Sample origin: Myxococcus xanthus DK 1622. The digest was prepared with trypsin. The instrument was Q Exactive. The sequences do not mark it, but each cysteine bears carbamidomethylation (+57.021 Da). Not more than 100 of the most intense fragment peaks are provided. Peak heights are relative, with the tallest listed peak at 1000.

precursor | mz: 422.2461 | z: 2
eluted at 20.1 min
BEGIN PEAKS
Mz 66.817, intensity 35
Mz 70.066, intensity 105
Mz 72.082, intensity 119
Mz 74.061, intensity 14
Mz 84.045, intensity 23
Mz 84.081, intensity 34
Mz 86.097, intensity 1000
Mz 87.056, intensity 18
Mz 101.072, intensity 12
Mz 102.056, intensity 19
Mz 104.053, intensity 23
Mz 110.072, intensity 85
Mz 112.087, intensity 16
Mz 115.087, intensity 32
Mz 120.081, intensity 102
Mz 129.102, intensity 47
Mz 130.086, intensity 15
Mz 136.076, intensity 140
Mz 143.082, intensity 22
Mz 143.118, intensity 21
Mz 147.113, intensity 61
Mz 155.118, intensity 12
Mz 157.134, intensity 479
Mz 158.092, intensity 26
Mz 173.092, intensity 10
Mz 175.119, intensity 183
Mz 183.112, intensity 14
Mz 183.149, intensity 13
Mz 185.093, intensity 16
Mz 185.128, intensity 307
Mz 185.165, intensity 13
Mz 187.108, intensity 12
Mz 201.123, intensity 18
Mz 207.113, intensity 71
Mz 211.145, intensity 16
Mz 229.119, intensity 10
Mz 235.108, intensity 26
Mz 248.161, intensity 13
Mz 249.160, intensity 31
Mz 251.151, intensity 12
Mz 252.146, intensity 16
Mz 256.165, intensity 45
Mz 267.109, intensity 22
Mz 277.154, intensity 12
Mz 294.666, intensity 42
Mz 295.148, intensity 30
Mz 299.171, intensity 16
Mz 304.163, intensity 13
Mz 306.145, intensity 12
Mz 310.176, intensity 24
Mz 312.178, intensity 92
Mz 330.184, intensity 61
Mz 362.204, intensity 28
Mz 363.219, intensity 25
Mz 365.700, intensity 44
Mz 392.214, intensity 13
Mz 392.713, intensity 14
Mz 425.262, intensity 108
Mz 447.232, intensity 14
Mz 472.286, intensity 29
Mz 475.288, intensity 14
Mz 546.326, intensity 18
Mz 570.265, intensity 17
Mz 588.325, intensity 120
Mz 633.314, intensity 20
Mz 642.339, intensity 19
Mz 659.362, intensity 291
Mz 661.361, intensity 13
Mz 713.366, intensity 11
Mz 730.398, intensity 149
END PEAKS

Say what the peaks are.
175.119 → y1 +R
312.178 → y2 +H
425.262 → y3 +L
588.325 → y4 +Y
294.666 → y4(2+)
659.362 → y5 +A
330.184 → y5(2+)
730.398 → y6 +A
365.700 → y6(2+)
185.128 → b2 +LA
256.165 → b3 +A
158.092 → y1-NH3
295.148 → y2-NH3
642.339 → y5-NH3
713.366 → y6-NH3
157.134 → a2
115.087 → internal AA-CO
143.082 → internal AA
207.113 → internal AY-CO
235.108 → internal AY
249.160 → internal YL-CO
251.151 → internal LH
277.154 → internal YL
306.145 → internal AAY
86.097 → Imm-L/I
110.072 → Imm-H
112.087 → Imm-R-NH3
136.076 → Imm-Y

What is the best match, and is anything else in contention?
LAAYLHR
Assignment confidence: confident, 99%
Lower-ranked matches: none close
Probable co-eluting peptide: ALNALNTK [z=2] - y1 147.113, y2 248.161, b3 299.171, y3 362.204, y4 475.288, y5 546.326